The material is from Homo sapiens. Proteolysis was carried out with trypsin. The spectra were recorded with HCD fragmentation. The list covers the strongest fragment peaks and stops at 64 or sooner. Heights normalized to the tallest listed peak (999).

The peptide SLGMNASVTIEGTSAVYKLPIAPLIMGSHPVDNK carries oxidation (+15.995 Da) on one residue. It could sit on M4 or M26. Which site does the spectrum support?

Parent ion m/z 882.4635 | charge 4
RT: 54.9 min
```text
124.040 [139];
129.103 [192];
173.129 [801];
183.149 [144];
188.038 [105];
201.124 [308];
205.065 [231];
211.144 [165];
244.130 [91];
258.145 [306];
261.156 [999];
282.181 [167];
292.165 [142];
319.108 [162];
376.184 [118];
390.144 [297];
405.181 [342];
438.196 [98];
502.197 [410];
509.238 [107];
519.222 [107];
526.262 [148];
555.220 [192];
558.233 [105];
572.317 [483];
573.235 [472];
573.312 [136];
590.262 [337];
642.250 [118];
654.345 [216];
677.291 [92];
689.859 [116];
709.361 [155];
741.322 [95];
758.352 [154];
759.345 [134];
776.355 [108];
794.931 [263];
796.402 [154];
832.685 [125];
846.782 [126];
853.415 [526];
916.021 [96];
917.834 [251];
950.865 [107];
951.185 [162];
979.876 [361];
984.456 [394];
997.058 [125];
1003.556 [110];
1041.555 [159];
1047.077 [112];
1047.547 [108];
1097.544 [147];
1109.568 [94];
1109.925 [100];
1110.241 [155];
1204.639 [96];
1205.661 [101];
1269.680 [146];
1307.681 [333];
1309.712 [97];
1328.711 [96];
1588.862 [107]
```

The modification is assigned to M4: SLGM(ox)NASVTIEGTSAVYKLPIAPLIMGSHPVDNK. There is a fit between b4 at 405.181, y28 3+ at 979.876 and y9 at 984.456 and M4, and none between b4 at 405.181, y28 3+ at 979.876 and y9 at 984.456 and M26.

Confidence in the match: 99%
Ions assigned:
261.156: y2
173.129: a2
853.415: y8
573.235: b6-NH3
502.197: b5-NH3
984.456: y9
979.876: y28 3+
405.181: b4
590.262: b6
1307.681: y12
201.124: b2
258.145: b3
390.144: int GM(ox)NA
794.931: y15 2+
917.834: y26 3+
205.065: int GM(ox)
654.345: y12 2+
129.103: y1-H2O
282.181: int PIA
211.144: int LP
319.108: int GM(ox)N
1041.555: y30 3+
709.361: y6
796.402: y7
758.352: b8-H2O
526.262: b6-CH4SO
1097.544: y10
183.149: int LP-CO
292.165: int YK
759.345: b8-NH3
997.058: y18 2+
376.184: y3
689.859: y13 2+
1003.556: y29 3+
776.355: b8
950.865: y27 3+
1588.862: y15
519.222: b5
1204.639: y23 2+
1328.711: b26-H2O 2+
1109.568: y32 3+
677.291: b7
244.130: y2-NH3